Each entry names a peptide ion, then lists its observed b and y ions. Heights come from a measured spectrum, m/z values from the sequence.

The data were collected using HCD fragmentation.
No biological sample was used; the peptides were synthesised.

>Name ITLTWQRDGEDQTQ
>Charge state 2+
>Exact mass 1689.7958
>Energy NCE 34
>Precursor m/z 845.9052
  147.076 99.9% <y1>
  215.139 100.0% <b2>
  248.124 97.3% <y2>
  328.223 4.1% <b3>
  376.183 3.1% <y3>
  429.271 17.8% <b4>
  615.350 1.6% <b5>
  658.318 1.2% <b11²⁺>
  743.409 1.2% <b6>
  899.510 12.0% <b7>
  948.402 33.6% <y8>
  1014.537 15.4% <b8>
  1071.558 6.1% <b9>
  1076.460 34.8% <y9>
  1200.601 24.5% <b10>
  1262.540 56.6% <y10>
  1315.628 85.0% <b11>
  1363.587 56.5% <y11>
  1443.686 26.7% <b12>
  1476.671 26.1% <y12>
  1544.734 5.5% <b13>
  1577.719 9.7% <y13>

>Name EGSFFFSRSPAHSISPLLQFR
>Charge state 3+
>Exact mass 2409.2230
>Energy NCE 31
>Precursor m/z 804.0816
  175.119 40.3% <y1>
  187.071 9.2% <b2>
  274.103 12.3% <b3>
  387.237 9.1% <y6²⁺>
  421.172 7.7% <b4>
  450.246 6.0% <y3>
  599.341 24.0% <y10²⁺>
  675.815 39.8% <b12²⁺>
  719.331 55.1% <b13²⁺>
  773.467 84.7% <y6>
  775.873 9.0% <b14²⁺>
  819.389 17.2% <b15²⁺>
  848.468 20.7% <y15²⁺>
  860.499 100.0% <y7>
  922.002 37.7% <y16²⁺>
  973.583 45.8% <y8>
  995.536 32.5% <y17²⁺>
  1060.615 55.4% <y9>
  1213.564 39.7% <b11>

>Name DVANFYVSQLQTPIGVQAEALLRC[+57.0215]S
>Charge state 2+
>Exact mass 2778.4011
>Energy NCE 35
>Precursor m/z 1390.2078
  215.103 30.7% <b2>
  286.140 20.9% <b3>
  400.183 49.5% <b4>
  422.182 70.3% <y3>
  535.266 45.1% <y4>
  547.251 100.0% <b5>
  648.350 26.3% <y5>
  710.314 62.1% <b6>
  719.387 52.9% <y6>
  809.383 45.3% <b7>
  848.429 45.2% <y7>
  896.415 13.6% <b8>
  919.467 28.7% <y8>
  1024.473 11.0% <b9>
  1047.525 56.9% <y9>
  1137.557 24.4% <b10>
  1146.594 10.6% <y10>
  1203.615 48.4% <y11>
  1413.752 80.3% <y13>
  1514.800 22.1% <y14>
  1642.858 6.7% <y15>